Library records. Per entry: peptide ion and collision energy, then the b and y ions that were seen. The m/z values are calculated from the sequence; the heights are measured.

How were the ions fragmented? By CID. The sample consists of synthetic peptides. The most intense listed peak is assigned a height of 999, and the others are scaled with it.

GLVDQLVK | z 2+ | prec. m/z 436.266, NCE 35
MZ=147.11; y=130; id=y1+
MZ=171.11; y=260; id=b2+
MZ=246.18; y=90; id=y2+
MZ=270.18; y=160; id=b3+
MZ=301.68; y=20; id=y5++
MZ=351.21; y=230; id=y6++
MZ=359.27; y=110; id=y3+
MZ=385.21; y=30; id=b4+
MZ=407.76; y=30; id=y7++
MZ=487.32; y=40; id=y4+
MZ=602.35; y=470; id=y5+
MZ=626.35; y=90; id=b6+
MZ=701.42; y=999; id=y6+
MZ=725.42; y=340; id=b7+

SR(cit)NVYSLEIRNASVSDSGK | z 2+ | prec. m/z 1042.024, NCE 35
MZ=493.23; y=50; id=y5+
MZ=679.33; y=10; id=y7+
MZ=731.88; y=10; id=y14++
MZ=813.41; y=30; id=y15++
MZ=862.94; y=10; id=y16++
MZ=864.41; y=20; id=y9+
MZ=919.97; y=90; id=y17++
MZ=940.46; y=10; id=b17++
MZ=998.51; y=20; id=y18++
MZ=1020.51; y=999; id=y10+
MZ=1133.59; y=40; id=y11+
MZ=1262.63; y=20; id=y12+
MZ=1404.72; y=20; id=b12+
MZ=1462.75; y=50; id=y14+
MZ=1590.82; y=60; id=b14+
MZ=1625.81; y=30; id=y15+
MZ=1792.88; y=40; id=b16+

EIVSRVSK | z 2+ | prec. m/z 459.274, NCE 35
MZ=243.13; y=330; id=b2+
MZ=245.16; y=30; id=y4++
MZ=288.68; y=250; id=y5++
MZ=293.17; y=20; id=b5++
MZ=338.21; y=719; id=y6++
MZ=342.20; y=80; id=b3+
MZ=386.22; y=30; id=b7++
MZ=394.75; y=210; id=y7++
MZ=429.23; y=100; id=b4+
MZ=489.31; y=270; id=y4+
MZ=576.35; y=999; id=y5+
MZ=675.41; y=909; id=y6+
MZ=771.44; y=20; id=b7+
MZ=788.50; y=20; id=y7+

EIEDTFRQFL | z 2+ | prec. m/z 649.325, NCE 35
MZ=243.13; y=21; id=b2+
MZ=279.17; y=97; id=y2+
MZ=355.70; y=21; id=y5++
MZ=372.18; y=32; id=b3+
MZ=407.23; y=86; id=y3+
MZ=487.20; y=32; id=b4+
MZ=510.24; y=54; id=b8++
MZ=528.26; y=236; id=y8++
MZ=563.33; y=226; id=y4+
MZ=583.78; y=999; id=b9++
MZ=588.25; y=43; id=b5+
MZ=710.40; y=140; id=y5+
MZ=735.32; y=43; id=b6+
MZ=811.45; y=86; id=y6+
MZ=891.42; y=86; id=b7+
MZ=926.47; y=86; id=y7+
MZ=1019.48; y=107; id=b8+
MZ=1055.52; y=140; id=y8+
MZ=1166.55; y=43; id=b9+